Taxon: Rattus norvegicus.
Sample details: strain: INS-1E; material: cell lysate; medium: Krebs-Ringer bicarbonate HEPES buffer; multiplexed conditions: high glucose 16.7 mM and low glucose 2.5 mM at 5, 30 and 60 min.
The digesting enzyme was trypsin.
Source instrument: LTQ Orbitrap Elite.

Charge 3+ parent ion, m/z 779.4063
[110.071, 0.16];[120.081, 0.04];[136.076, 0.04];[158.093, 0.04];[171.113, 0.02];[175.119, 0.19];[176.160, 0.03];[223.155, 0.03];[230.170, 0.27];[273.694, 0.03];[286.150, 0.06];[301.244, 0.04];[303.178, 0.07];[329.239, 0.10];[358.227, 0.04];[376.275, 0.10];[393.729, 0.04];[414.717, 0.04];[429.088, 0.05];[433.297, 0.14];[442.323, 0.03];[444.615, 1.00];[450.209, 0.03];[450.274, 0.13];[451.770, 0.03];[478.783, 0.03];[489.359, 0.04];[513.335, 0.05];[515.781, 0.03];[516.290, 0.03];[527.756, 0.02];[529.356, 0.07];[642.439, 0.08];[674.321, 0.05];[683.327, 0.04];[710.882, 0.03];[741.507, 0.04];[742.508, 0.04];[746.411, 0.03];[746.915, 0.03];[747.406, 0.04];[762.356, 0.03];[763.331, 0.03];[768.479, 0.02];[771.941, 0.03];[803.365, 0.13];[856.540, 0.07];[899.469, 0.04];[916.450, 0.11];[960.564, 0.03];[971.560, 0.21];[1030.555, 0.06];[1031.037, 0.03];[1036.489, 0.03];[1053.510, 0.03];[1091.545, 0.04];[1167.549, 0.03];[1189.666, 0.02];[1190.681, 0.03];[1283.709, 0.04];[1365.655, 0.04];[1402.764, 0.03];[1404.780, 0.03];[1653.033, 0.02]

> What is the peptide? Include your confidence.
[+229.1629]-VLSLVDDPTNHIENQEQR
Match probability: 99%
Not ruled out: none close

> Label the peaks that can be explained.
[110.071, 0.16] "imm H";[120.081, 0.04] "?";[136.076, 0.04] "?";[158.093, 0.04] "y1-NH3";[171.113, 0.02] "?";[175.119, 0.19] "y1";[176.160, 0.03] "?";[223.155, 0.03] "?";[230.170, 0.27] "whole tag";[273.694, 0.03] "?";[286.150, 0.06] "y2-NH3";[301.244, 0.04] "a1";[303.178, 0.07] "y2";[329.239, 0.10] "b1";[358.227, 0.04] "?";[376.275, 0.10] "?";[393.729, 0.04] "?";[414.717, 0.04] "?";[429.088, 0.05] "?";[433.297, 0.14] "?";[442.323, 0.03] "b2";[444.615, 1.00] "?";[450.209, 0.03] "internal PTNH";[450.274, 0.13] "?";[451.770, 0.03] "?";[478.783, 0.03] "?";[489.359, 0.04] "?";[513.335, 0.05] "?";[515.781, 0.03] "?";[516.290, 0.03] "?";[527.756, 0.02] "?";[529.356, 0.07] "b3";[642.439, 0.08] "b4";[674.321, 0.05] "y5";[683.327, 0.04] "y11^2";[710.882, 0.03] "b11^2";[741.507, 0.04] "b5";[742.508, 0.04] "?";[746.411, 0.03] "?";[746.915, 0.03] "?";[747.406, 0.04] "?";[762.356, 0.03] "?";[763.331, 0.03] "?";[768.479, 0.02] "?";[771.941, 0.03] "?";[803.365, 0.13] "y6";[856.540, 0.07] "b6";[899.469, 0.04] "?";[916.450, 0.11] "y7";[960.564, 0.03] "?";[971.560, 0.21] "b7";[1030.555, 0.06] "?";[1031.037, 0.03] "?";[1036.489, 0.03] "y8-NH3";[1053.510, 0.03] "y8";[1091.545, 0.04] "?";[1167.549, 0.03] "y9";[1189.666, 0.02] "?";[1190.681, 0.03] "?";[1283.709, 0.04] "b10";[1365.655, 0.04] "y11";[1402.764, 0.03] "b11-H2O";[1404.780, 0.03] "?";[1653.033, 0.02] "?"

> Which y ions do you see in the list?
y1, y2, y5, y6, y7, y8, y9 and y11.

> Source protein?
Large ribosomal subunit protein mL37 (Mrpl37, Q6AXT0), residues 136 to 153.

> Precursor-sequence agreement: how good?
Taking 779.4063 as the calculated m/z, the error equals 0.0 ppm.

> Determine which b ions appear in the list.
b1, b2, b3, b4, b5, b6, b7, b10 and b11.